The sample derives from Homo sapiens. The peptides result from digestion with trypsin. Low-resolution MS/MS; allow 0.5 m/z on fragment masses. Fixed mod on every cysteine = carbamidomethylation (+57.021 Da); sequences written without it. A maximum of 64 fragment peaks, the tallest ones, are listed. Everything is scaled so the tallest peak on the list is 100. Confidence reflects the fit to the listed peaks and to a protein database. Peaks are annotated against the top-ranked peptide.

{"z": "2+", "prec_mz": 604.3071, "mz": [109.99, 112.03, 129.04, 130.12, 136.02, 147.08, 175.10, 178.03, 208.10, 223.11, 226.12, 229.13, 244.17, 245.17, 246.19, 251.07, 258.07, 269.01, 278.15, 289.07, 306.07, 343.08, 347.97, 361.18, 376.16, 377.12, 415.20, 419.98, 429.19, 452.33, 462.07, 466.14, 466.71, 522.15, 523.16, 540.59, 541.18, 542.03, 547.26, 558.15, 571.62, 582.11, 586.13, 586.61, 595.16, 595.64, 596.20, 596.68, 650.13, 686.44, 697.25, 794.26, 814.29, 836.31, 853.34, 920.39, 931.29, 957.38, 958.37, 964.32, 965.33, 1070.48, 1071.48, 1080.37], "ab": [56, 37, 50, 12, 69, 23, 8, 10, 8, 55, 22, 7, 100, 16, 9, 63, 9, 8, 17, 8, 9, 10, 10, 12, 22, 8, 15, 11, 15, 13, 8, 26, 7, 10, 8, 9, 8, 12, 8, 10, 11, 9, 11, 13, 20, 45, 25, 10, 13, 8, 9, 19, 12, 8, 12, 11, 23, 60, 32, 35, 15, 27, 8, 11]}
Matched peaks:
ion	m/z
y1+ +K	147.08
y2+ +P	244.17
y4+ +GQ	429.19
y5+ +E	558.15
y6+ +Q	686.44
y7+ +Q	814.29
y8+ +E[Methyl]	957.38
y9+ +L	1070.48
b2+ +HL	251.07
b4+ +E[Methyl]Q	522.15
b5+ +Q	650.13
b7+ +EG	836.31
b8+ +Q	964.32
y1-H2O+	129.04
y2-H2O+	226.12
y5-NH3+	541.18
b3-H2O+	376.16
a2+	223.11
parent-H2O++	595.64
y8+ iso1	958.37
b8+ iso1	965.33
y9+ iso1	1071.48
Ranking:
#1 HLE[Methyl]QQEGQPK | very likely
Chemical formula: C51H82N16O18
Calculated monoisotopic mass: 1206.5993 Da
Precursor error: +0.3 ppm
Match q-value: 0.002
Observed mass: 1206.600 Da